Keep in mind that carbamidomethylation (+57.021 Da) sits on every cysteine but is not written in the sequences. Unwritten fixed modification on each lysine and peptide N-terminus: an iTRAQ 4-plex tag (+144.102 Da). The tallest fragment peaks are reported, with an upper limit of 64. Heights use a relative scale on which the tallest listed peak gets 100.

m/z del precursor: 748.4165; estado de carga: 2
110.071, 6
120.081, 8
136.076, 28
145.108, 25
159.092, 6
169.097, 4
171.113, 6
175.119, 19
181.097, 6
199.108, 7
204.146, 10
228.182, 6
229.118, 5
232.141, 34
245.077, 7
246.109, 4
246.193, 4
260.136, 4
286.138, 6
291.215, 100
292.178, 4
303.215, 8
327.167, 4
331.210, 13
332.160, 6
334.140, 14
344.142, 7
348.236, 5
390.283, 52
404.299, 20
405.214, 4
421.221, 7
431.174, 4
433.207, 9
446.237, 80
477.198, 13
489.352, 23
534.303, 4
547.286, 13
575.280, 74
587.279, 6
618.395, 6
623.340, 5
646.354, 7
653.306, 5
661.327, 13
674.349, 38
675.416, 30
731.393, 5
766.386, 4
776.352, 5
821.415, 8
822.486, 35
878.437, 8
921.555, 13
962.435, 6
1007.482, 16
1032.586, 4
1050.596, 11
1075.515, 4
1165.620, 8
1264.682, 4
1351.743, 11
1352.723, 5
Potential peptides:
1. SVDEVFGEVVK (0.99)
Modified residues: only the fixed ones | Molecular formula: C62[13C]6H110N14[15N]2O21 | Monoisotopic mass: 1494.8173 Da | Mass error: +0.7 ppm | Intensity explained: 73% | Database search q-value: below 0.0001 | Protein match: UMP-CMP kinase (Cmpk1, Q9DBP5) | Residues: 180-190 | Order not shown by the fragments: none
Assigned peaks:
- imm F, 120.081
- whole tag, 145.108
- a1, 204.146
- internal EV, 229.118
- b1, 232.141
- internal DE, 245.077
- internal GEV, 286.138
- y1, 291.215
- a2, 303.215
- b2, 331.210
- internal FGE, 334.140
- y2, 390.283
- internal EVFG, 433.207
- b3, 446.237
- y3, 489.352
- a4, 547.286
- b4, 575.280
- y4, 618.395
- a5, 646.354
- b5, 674.349
- y5, 675.416
- b6, 821.415
- y6, 822.486
- b7, 878.437
- y7, 921.555
- b8, 1007.482
- y8-H2O, 1032.586
- y8, 1050.596
- y9, 1165.620
- y10, 1264.682

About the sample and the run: The specimen is from Mus musculus. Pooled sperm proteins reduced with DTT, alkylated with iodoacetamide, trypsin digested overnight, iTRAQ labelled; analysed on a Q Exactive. For digestion, trypsin was used. Source instrument: Q Exactive.